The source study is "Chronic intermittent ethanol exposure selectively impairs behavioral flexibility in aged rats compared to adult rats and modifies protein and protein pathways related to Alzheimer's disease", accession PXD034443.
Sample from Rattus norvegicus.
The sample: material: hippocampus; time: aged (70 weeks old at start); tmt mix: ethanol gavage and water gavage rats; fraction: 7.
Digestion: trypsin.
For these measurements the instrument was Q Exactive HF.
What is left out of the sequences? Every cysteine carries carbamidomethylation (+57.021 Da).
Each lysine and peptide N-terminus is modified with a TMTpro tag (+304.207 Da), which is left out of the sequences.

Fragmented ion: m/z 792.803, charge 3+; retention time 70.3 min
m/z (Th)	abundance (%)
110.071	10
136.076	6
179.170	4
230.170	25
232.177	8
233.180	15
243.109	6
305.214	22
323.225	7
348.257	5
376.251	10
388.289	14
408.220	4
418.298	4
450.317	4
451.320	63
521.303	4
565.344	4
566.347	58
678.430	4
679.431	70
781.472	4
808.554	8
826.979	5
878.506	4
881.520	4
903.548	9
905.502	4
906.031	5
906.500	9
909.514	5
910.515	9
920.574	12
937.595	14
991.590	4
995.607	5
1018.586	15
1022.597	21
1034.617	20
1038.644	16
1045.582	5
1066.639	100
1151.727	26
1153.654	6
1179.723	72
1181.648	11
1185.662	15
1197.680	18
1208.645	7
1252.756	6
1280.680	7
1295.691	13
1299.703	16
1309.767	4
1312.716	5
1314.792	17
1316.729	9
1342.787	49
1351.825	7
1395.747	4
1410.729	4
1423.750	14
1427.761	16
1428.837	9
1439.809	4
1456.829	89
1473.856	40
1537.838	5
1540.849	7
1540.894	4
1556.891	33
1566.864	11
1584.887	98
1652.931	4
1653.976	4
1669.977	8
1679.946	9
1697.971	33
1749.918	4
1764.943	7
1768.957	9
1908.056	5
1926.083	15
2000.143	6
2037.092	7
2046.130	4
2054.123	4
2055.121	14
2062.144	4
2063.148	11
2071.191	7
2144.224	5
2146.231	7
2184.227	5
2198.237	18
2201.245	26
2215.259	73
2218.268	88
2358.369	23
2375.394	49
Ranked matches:
1) AKEEIYNQLLDK - very high
Modifications: only the fixed ones
Molecular formula: C89[13C]21H181N19[15N]6O31
Explained intensity: 53%
Cleavages seen: 11 of 11
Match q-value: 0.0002
From protein: Microtubule-actin cross-linking factor 1 (Macf1, D3ZHV2)
Residues: 4426-4437
Observed mass: 2375.387 Da
Ions assigned: 136.08 = imm(Y) | 243.11 = NQ internal | 305.21 = cleaved tag | 348.26 = a1 | 376.25 = b1 | 451.32 = y1 | 566.35 = y2 | 679.43 = y3 | 808.55 = b2 | 903.55 = y5-NH3 | 906.03 = b10++ | 920.57 = y5 | 937.60 = b3 | 1034.62 = y6 | 1038.64 = a4 | 1066.64 = b4 | 1151.73 = a5 | 1179.72 = b5 | 1197.68 = y7 | 1314.79 = a6 | 1342.79 = b6 | 1428.84 = a7 | 1439.81 = y9 | 1456.83 = b7 | 1556.89 = a8 | 1566.86 = b8-H2O | 1584.89 = b8 | 1669.98 = a9 | 1697.97 = b9 | 1908.06 = b11-H2O | 1926.08 = b11